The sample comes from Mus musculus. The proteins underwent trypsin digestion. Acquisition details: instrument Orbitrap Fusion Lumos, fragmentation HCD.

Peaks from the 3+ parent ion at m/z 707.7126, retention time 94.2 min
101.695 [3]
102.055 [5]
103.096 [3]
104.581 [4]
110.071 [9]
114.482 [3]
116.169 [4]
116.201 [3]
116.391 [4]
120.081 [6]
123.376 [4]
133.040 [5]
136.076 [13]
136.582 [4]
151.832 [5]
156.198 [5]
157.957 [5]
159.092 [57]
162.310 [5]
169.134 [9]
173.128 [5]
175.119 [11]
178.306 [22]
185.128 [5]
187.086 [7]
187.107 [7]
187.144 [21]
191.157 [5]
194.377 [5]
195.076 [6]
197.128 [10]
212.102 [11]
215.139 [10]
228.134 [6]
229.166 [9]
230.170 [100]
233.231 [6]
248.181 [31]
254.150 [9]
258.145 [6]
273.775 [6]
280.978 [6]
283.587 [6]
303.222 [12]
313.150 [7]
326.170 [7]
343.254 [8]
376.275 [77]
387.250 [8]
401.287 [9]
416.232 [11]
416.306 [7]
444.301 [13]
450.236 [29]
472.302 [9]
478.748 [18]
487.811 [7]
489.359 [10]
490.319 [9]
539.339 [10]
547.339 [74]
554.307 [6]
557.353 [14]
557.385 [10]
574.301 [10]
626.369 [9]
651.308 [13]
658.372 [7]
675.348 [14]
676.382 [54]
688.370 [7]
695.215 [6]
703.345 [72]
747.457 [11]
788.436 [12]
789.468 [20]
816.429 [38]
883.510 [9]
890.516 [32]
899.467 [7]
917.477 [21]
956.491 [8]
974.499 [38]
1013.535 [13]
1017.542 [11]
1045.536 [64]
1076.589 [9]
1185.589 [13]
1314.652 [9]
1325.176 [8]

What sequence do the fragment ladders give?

For the precursor at m/z 707.7126 in charge state 3+, the neutral mass is 2120.116 Da.

y-ion ladder, read starting at the C-terminus, from H2O plus a proton (19.018):
y1 376.275: +357.257 = K(+229.16)
y2 490.319: +114.044 = N
y3 547.339: +57.020 = G
y4 676.382: +129.043 = E
y5 789.468: +113.086 = L/I
y6 890.516: +101.048 = T
y7 1076.589: +186.073 = W
Spacing between the final y ion and MH+: 1044.53 = unidentified residues

In the b series, reading runs from the N-terminus and begins at a proton (1.007):
b? 416.232: +415.225 = possibly W, or A + D, or E + G, after taking off the terminal +229.16 (order not shown)
b? 574.301: +158.069 = possibly A + S, or G + T (order not shown)
b? 703.345: +129.044 = E
b? 816.429: +113.084 = L/I
b? 917.477: +101.048 = T
b? 974.499: +57.022 = G
b? 1045.536: +71.037 = A

Sequence with mass gaps: <415.225><158.069>ELTGAWTLEGNK[TMT6plex]. Read L as L or I.

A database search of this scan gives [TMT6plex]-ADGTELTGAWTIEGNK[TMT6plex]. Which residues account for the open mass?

[TMT6plex]-AD weighs 415.227, for the gap of 415.225.
GT weighs 158.069, for the gap of 158.069.
Total: 2120.116 Da calculated, 2120.116 Da from the precursor.

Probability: 0.99
Peak labels: 230.170 whole tag | 376.275 y1 | 547.339 y3 | 703.345 b5 | 1045.536 b9 | 159.092 imm W | 676.382 y4 | 974.499 b8 | 816.429 b6 | 890.516 y6 | 187.144 int(LT-CO) | 917.477 b7 | 789.468 y5 | 675.348 a5 | 788.436 a6 | 416.232 b2 | 1017.542 a9 | 215.139 int(LT) | 197.128 int(LT-H2O) | 574.301 b4 | 490.319 y2 | 1076.589 y7 | 1314.652 b11-H2O | 956.491 b8-H2O | 658.372 y4-H2O | 899.467 b7-H2O | 102.055 imm E